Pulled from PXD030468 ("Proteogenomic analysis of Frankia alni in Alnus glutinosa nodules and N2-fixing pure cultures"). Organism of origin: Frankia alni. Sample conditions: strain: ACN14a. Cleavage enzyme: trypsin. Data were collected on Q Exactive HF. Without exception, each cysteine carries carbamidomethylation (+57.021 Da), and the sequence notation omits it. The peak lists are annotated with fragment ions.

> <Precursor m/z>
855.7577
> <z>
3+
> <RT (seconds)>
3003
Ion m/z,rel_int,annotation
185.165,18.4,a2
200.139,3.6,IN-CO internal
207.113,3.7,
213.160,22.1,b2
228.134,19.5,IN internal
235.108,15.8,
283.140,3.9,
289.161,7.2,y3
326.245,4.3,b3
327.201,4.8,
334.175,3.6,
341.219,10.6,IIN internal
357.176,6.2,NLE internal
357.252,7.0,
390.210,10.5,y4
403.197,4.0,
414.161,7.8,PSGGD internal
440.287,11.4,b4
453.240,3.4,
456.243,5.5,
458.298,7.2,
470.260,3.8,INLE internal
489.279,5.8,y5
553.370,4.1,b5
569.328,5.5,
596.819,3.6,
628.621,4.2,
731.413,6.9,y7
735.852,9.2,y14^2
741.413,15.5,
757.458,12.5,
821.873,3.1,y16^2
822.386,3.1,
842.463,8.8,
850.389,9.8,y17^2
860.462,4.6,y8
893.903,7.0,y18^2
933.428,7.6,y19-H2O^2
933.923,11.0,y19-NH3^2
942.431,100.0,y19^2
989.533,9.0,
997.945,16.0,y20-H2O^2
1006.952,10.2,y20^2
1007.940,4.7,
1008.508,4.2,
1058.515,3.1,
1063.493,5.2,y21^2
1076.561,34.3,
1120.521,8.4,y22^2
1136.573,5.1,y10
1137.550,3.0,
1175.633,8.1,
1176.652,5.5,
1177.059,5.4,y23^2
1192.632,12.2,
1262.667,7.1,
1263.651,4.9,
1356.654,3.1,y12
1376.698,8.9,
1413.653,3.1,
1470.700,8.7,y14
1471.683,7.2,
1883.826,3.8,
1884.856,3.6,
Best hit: VIINLEPSGGDGGGYEFENKVTGGR
Probability correct: 99%
Lower-ranked matches: nothing close
PTMs: none
Mass error: +0.2 ppm
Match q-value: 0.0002
From protein: Elongation factor G (fusA, Q0RRS4)
Position in protein: 513-537
Protein's organism: Frankia alni
Observed mass: 2564.251 Da
Order taken from the database: V1-I2, G10-D11, G14-Y15, E16-F17, N19-K20, G23-R25